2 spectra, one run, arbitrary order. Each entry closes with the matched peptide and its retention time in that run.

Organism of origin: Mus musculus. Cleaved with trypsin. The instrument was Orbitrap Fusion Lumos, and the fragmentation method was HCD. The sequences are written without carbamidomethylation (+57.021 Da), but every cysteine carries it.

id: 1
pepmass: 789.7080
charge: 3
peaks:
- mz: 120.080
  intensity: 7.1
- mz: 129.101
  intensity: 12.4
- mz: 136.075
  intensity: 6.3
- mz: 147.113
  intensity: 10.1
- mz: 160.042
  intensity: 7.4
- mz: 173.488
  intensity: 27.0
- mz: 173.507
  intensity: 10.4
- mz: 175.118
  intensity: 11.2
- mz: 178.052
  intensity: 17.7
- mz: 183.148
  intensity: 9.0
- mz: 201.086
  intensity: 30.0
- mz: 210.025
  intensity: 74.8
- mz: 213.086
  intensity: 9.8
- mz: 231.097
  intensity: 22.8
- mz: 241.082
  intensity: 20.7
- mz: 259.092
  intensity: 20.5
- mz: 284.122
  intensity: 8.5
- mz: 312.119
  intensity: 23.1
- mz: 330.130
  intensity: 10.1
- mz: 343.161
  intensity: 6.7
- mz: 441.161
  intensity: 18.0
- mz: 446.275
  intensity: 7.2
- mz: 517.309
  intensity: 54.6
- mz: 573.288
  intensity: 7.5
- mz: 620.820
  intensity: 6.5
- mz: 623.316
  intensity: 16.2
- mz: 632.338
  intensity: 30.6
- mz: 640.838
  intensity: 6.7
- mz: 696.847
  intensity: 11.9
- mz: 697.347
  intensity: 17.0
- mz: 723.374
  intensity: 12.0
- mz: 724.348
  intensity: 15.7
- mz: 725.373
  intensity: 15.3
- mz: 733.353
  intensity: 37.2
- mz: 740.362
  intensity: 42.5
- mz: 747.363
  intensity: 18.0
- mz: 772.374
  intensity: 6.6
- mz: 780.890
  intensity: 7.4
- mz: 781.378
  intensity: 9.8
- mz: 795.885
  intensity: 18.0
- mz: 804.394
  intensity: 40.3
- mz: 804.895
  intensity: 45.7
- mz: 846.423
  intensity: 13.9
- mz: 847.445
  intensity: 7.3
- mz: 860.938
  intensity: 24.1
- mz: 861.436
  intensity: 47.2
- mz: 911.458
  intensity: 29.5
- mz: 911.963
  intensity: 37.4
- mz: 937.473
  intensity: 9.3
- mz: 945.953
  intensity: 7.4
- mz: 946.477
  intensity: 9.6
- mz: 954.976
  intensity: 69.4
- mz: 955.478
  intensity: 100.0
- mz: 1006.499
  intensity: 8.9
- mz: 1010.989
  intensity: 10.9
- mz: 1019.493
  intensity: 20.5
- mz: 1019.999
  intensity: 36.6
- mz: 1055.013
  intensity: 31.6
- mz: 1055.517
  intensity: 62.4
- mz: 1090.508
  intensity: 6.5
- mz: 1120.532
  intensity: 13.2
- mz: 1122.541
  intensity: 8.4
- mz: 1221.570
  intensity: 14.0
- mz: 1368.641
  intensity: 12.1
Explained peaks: 120.080 [imm. F], 175.118 [y1], 201.086 [int. EA], 231.097 [a2], 241.082 [b2-H2O], 259.092 [b2], 312.119 [b3-H2O], 330.130 [b3], 343.161 [int. QDV], 441.161 [b4-H2O], 446.275 [y4], 517.309 [y5], 623.316 [y11 2+], 632.338 [y6], 696.847 [y12 2+], 697.347 [y12 2+ isotope], 740.362 [y13 2+], 747.363 [y7], 795.885 [y14-NH3 2+], 804.394 [y14 2+], 804.895 [y14 2+ isotope], 846.423 [y8], 860.938 [y15 2+], 861.436 [y15 2+ isotope], 911.458 [y16 2+], 911.963 [y16 2+ isotope], 954.976 [y17 2+], 955.478 [y17 2+ isotope], 1010.989 [y18-NH3 2+], 1019.493 [y18 2+], 1019.999 [y18 2+ isotope], 1055.013 [y19 2+], 1055.517 [y19 2+ isotope]
Best match: EEAESTLQSFRQDVDN(deam)ASLAR (confidence 99%)
Retention time: 102.4 min

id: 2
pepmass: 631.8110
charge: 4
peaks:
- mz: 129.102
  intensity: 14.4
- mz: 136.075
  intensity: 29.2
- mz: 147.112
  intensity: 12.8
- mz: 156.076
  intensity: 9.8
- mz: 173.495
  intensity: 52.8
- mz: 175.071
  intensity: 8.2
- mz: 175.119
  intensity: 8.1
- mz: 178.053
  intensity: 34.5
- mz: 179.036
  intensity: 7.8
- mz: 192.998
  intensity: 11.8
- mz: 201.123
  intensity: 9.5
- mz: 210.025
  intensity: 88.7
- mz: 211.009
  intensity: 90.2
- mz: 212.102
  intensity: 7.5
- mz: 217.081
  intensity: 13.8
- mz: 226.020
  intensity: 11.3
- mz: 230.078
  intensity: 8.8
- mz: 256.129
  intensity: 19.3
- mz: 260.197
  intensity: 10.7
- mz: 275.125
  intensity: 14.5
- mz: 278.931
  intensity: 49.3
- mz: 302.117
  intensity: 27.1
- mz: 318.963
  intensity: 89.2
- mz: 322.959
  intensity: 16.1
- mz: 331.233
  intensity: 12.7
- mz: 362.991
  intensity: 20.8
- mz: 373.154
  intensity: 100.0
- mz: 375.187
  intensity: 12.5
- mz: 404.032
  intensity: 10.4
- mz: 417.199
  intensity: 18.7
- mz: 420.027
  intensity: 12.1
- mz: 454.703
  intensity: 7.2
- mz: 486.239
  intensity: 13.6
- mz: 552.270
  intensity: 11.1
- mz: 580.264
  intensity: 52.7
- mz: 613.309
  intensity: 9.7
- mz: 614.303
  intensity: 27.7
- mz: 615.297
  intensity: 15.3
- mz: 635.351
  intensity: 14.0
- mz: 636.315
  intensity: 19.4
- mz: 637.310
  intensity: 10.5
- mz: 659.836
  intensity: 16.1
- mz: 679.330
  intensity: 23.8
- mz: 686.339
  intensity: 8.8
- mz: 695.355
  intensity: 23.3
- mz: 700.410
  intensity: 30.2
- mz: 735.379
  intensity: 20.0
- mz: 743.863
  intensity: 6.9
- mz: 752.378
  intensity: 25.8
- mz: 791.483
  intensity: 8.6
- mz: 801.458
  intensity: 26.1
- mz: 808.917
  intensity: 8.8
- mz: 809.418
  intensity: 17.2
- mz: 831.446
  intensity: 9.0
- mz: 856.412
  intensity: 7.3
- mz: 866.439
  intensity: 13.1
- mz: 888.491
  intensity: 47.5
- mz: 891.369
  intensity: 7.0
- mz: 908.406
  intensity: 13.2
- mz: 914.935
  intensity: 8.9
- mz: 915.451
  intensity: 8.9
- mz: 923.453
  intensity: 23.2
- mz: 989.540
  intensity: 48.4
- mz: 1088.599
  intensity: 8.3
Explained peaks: 129.102 [y1-H2O], 136.075 [imm. Y], 147.112 [y1], 201.123 [y2-NH3], 275.125 [b2], 331.233 [y3], 417.199 [b4], 454.703 [b8 2+], 552.270 [a5], 580.264 [b5], 659.836 [y11 2+], 679.330 [b6], 695.355 [y12 2+], 743.863 [y13-NH3 2+], 752.378 [y13 2+], 808.917 [y14 2+], 866.439 [y15 2+], 891.369 [b8-NH3], 908.406 [b8], 914.935 [y16-NH3 2+], 923.453 [y16 2+]
Best match: HHAAYVNN(deam)LNATEEKYHEALAK (confidence 85%); HHAAYVN(deam)NLNATEEKYHEALAK (confidence 15%)
Retention time: 63.4 min